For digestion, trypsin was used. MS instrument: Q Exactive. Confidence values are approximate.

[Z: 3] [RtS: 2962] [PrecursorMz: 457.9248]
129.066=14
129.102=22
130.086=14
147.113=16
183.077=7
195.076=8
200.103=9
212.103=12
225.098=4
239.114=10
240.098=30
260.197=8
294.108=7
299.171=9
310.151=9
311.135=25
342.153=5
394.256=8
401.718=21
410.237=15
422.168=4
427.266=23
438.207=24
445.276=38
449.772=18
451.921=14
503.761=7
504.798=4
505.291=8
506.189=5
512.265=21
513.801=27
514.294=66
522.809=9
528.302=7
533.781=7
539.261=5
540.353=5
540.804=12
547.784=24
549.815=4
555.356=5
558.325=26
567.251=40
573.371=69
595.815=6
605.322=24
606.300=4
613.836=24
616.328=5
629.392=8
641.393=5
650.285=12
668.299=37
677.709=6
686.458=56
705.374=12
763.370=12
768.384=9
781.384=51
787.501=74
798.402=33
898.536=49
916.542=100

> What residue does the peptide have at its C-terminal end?
K, lysine.

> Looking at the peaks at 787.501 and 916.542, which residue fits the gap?
Observed 129.041, residue mass 129.043, matched to glutamate (E).

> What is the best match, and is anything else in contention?
* QQAQETLKNALK (almost certain)

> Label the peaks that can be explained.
{"129.102": "y(1)-H2O", "130.086": "y(1)-NH3", "147.113": "y(1)", "200.103": "int. QA", "239.114": "b(2)-H2O", "240.098": "b(2)-NH3", "260.197": "y(2)", "299.171": "int. NAL", "310.151": "b(3)-H2O", "311.135": "b(3)-NH3", "394.256": "y(7) 2+", "427.266": "y(4)-H2O", "438.207": "b(4)-H2O", "445.276": "y(4)", "449.772": "y(8)-H2O 2+", "451.921": "parent-H2O 3+", "512.265": "b(9)-H2O 2+", "513.801": "y(9)-H2O 2+", "514.294": "y(9)-NH3 2+", "522.809": "y(9) 2+", "547.784": "b(10)-H2O 2+", "549.815": "y(10)-NH3 2+", "558.325": "y(10) 2+", "567.251": "b(5)-H2O", "573.371": "y(5)", "613.836": "y(11)-NH3 2+", "668.299": "b(6)-H2O", "686.458": "y(6)", "781.384": "b(7)-H2O", "787.501": "y(7)", "898.536": "y(8)-H2O", "916.542": "y(8)"}